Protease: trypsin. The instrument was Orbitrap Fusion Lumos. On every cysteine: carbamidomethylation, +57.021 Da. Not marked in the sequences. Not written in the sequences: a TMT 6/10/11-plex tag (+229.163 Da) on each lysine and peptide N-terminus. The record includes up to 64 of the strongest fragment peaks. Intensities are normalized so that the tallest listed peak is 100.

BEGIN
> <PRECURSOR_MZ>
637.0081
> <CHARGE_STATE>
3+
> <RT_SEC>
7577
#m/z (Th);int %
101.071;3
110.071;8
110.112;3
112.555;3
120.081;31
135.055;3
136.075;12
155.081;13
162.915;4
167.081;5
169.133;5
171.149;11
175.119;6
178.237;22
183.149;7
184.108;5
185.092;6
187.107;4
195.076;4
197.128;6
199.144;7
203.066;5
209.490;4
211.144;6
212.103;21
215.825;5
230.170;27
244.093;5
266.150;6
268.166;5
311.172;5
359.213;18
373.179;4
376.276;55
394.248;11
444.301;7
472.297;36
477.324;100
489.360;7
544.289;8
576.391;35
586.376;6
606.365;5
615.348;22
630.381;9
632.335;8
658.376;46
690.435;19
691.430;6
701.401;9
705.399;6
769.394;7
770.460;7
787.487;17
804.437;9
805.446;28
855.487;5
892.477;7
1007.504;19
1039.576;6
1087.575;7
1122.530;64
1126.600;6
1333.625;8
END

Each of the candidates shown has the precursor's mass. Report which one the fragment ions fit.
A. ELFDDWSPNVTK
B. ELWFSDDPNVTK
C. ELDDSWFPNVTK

Option B. Match counts for b and y ions: 10 for A, 14 for B and 10 for C.

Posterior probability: 0.99
What each peak is: y1 376.28, y2 477.32, y3 576.39, y4 690.44, y5 787.49, y5^2 394.25, b1 359.21, b2 472.30, b3 658.38, b4 805.45, b5 892.48, b6 1007.50, b7 1122.53, b9 1333.63, y5-17 770.46, a2 444.30, a3 630.38, internal PN-28 184.11, internal SD 203.07, internal PN 212.10, internal PNV 311.17, Imm-F 120.08, intact tag 230.17